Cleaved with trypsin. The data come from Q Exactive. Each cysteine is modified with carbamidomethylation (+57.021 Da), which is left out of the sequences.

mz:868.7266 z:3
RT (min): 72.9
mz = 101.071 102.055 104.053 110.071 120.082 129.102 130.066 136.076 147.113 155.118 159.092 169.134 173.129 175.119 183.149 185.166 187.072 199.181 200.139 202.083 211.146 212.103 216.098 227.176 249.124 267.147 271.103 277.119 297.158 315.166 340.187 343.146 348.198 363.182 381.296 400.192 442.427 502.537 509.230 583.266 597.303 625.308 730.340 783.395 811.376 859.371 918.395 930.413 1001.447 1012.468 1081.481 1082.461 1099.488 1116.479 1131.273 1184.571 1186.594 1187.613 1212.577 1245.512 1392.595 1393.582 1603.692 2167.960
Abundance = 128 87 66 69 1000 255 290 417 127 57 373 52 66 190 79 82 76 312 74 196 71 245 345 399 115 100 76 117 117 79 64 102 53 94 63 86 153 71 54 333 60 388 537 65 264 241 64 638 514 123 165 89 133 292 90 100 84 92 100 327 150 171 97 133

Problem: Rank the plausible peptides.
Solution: ADGRGPAWSNSLFEDAAEFGYGMR
ID confidence: 99%

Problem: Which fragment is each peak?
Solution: 175.119 -> y(1), 363.182 -> y(3), 583.266 -> y(5), 730.340 -> y(6), 859.371 -> y(7), 930.413 -> y(8), 1001.447 -> y(9), 1116.479 -> y(10), 1245.512 -> y(11), 1392.595 -> y(12), 187.072 -> b(2), 400.192 -> b(4), 625.308 -> b(7), 811.376 -> b(8), 1012.468 -> b(10), 1099.488 -> b(11), 1212.577 -> b(12), 1603.692 -> b(15), 1081.481 -> b(11)-H2O, 1082.461 -> b(11)-NH3, 216.098 -> a(3), 783.395 -> a(8), 202.083 -> internal SN, 249.124 -> internal FE-CO, 277.119 -> internal FE, 297.158 -> internal NSL-H2O, 315.166 -> internal NSL, 102.055 -> E immonium, 104.053 -> M immonium, 120.082 -> F immonium, 136.076 -> Y immonium, 159.092 -> W immonium

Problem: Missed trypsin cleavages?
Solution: 1 skipped, after R4.

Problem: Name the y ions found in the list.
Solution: y1, y3, y5, y6, y7, y8, y9, y10, y11 and y12.

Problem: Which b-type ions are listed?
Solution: b2, b4, b7, b8, b10, b11, b12 and b15.

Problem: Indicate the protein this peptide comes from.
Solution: Putative 2-oxoacid-flavodoxin fused oxidoreductase:conserved protein 4Fe-4S cluster binding protein (ydbK, A0A0B7GX55, Treponema phagedenis), residues 871 to 894; number of other genes with the same peptide: 2.